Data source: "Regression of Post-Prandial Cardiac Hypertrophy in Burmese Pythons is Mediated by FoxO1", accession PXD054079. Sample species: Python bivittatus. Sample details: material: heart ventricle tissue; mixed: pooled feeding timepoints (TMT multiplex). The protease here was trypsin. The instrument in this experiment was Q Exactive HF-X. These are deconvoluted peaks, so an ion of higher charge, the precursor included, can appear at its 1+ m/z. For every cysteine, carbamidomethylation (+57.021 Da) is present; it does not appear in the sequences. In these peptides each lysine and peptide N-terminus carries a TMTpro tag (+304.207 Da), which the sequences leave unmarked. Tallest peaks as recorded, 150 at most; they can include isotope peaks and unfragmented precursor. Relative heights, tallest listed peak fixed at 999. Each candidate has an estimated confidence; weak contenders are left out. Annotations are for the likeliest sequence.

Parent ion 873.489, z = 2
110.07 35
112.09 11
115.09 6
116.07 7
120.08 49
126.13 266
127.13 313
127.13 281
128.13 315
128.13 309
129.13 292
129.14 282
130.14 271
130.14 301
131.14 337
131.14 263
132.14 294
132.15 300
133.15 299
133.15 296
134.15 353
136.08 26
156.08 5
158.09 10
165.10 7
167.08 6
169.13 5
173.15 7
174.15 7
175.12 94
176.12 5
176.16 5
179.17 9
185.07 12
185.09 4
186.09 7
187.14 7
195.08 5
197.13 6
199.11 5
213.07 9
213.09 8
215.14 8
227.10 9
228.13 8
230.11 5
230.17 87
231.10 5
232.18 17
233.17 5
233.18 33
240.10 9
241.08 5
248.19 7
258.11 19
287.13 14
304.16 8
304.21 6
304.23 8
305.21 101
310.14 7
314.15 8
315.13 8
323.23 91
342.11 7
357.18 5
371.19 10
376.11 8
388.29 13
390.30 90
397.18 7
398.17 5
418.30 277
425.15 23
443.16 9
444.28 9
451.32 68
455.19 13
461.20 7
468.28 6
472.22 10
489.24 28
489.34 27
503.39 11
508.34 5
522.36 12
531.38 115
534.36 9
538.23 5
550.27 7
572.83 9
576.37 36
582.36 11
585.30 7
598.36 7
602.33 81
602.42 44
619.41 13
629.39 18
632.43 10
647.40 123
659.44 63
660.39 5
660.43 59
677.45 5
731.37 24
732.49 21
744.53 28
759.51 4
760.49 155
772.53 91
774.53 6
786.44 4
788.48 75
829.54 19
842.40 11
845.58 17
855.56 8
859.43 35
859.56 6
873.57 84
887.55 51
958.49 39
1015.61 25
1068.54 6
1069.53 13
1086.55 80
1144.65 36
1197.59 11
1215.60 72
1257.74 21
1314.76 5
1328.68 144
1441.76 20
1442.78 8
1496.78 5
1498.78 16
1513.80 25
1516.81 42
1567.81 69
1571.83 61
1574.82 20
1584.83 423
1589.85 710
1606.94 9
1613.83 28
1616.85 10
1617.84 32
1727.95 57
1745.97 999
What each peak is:
175.12 y1
304.16 y2
489.24 y4
602.33 y5
731.37 y6
859.43 y7
958.49 y8
1086.55 y9
1215.60 y10
1328.68 y11
418.30 b1
531.38 b2
660.43 b3
788.48 b4
887.55 b5
1015.61 b6
1144.65 b7
1257.74 b8
1314.76 b9
158.09 y1-NH3
287.13 y2-NH3
472.22 y4-NH3
585.30 y5-NH3
842.40 y7-NH3
1068.54 y9-H2O
1069.53 y9-NH3
1197.59 y10-H2O
390.30 a1
503.39 a2
632.43 a3
760.49 a4
859.56 a5
1745.97 precursor
315.13 internal GQE
357.18 internal EQV
371.19 internal LEQ
112.09 imm. R-NH3
305.21 cleaved tag
126.13 reporter ion
127.13 reporter ion
127.13 reporter ion
128.13 reporter ion
128.13 reporter ion
129.13 reporter ion
129.14 reporter ion
130.14 reporter ion
130.14 reporter ion
131.14 reporter ion
131.14 reporter ion
132.14 reporter ion
132.15 reporter ion
133.15 reporter ion
133.15 reporter ion
134.15 reporter ion
176.12 y1 13C
Possible peptides:
  LLEQVQELGQER, very high, 99%
Chemical formula: C69[13C]7H129N19[15N]2O25 | Theoretical neutral mass: 1744.9644 Da | Intensity explained: 72% | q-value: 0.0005 | Source protein: GRIP1-associated protein 1 (GRIPAP1, A0A9F2Q4I0) | Organism: Python bivittatus